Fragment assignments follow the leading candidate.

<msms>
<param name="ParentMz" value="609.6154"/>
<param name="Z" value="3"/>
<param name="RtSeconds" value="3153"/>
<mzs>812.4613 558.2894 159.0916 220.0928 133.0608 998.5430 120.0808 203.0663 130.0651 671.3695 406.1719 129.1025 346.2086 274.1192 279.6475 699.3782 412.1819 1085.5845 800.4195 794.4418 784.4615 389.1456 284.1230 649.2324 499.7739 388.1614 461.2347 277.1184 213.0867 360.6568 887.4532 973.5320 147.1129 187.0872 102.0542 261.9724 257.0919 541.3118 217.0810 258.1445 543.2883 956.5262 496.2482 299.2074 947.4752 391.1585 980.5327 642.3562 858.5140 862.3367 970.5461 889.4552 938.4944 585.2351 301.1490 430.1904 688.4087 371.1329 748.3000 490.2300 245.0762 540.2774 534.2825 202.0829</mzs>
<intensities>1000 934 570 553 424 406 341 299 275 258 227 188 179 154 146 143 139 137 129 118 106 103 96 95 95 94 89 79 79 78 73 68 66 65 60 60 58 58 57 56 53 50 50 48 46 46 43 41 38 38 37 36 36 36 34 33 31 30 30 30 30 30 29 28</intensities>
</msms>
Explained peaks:
  147.11 y1
  346.21 y3
  461.23 y4
  558.29 y5
  279.65 y5^2
  671.37 y6
  800.42 y7
  947.48 y8
  129.10 y1-H2O
  258.14 y2-NH3
  540.28 y5-H2O
  213.09 b2-CH4SO
  649.23 b5-H2O
  748.30 b6-H2O
  862.34 b7-H2O
  102.05 a1
  284.12 int(PDA)
  391.16 int(NFE)
  412.18 int(PDAQ)
  490.23 int(KM(+15.99)DV)
  120.08 imm F
Candidate: EM(+15.99)KM(+15.99)DVNFEIPDAQK, firm, 99%
PTMs: oxidation on M2 and oxidation on M4
Molecular formula: C77H123N19O28S2
Error: +0.9 ppm
Taxon: Drosophila melanogaster
Residues whose order the peaks leave open: E1-N7, A13-Q14

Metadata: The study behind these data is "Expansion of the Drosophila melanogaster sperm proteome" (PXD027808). The origin of the sample is Drosophila melanogaster. Sample details: strain: w1118; material: sperm from seminal vesicles; time: 7 days old; medium: cornmeal medium. Digestion enzyme: trypsin. The instrument in this experiment was Q Exactive.